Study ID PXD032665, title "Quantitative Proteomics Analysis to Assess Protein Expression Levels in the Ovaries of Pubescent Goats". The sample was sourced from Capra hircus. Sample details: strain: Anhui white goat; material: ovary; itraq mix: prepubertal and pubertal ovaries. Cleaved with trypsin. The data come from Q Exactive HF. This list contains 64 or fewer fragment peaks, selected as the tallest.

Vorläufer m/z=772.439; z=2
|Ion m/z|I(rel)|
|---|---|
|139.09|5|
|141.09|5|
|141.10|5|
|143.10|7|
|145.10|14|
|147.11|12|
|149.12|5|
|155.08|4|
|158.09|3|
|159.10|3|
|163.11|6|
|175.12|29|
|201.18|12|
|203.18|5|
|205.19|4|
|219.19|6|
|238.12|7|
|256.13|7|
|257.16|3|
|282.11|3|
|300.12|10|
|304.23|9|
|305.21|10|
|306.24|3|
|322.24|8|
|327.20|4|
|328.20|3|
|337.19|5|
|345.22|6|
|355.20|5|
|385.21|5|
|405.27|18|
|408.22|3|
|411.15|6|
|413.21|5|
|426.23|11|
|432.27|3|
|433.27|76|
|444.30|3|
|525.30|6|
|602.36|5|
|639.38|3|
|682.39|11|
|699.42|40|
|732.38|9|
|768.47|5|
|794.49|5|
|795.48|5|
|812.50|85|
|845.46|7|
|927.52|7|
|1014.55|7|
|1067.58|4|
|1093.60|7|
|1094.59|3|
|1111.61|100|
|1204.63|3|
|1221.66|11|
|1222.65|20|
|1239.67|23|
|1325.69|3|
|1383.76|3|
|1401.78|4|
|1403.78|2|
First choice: (itraq8)-QPSDLPGTVAVR (confidence 0.99)
Modifications: an iTRAQ 8-plex tag on the N-terminus | Elemental formula: C60[13C]7H114N19[15N]O21 | Calculated monoisotopic mass: 1542.8673 Da | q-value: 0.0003 | Order taken from the database: G7-T8, A10-V11
Ions assigned: int PG = 155.08, y1-NH3 = 158.09, y1 = 175.12, int PGT-H2O = 238.12, int PGT = 256.13, y2-NH3 = 257.16, int PSD-H2O = 282.11, int PSD = 300.12, tag ion = 305.21, y3-NH3 = 328.20, y3 = 345.22, int PGTV = 355.20, a1 = 405.27, int PSDL = 413.21, int PGTVA = 426.23, b1 = 433.27, y4 = 444.30, int PGTVAV = 525.30, y6 = 602.36, y7-NH3 = 682.39, y7 = 699.42, b4 = 732.38, y8-H2O = 794.49, y8-NH3 = 795.48, y8 = 812.50, b5 = 845.46, y9 = 927.52, y10 = 1014.55, y11-H2O = 1093.60, y11-NH3 = 1094.59, y11 = 1111.61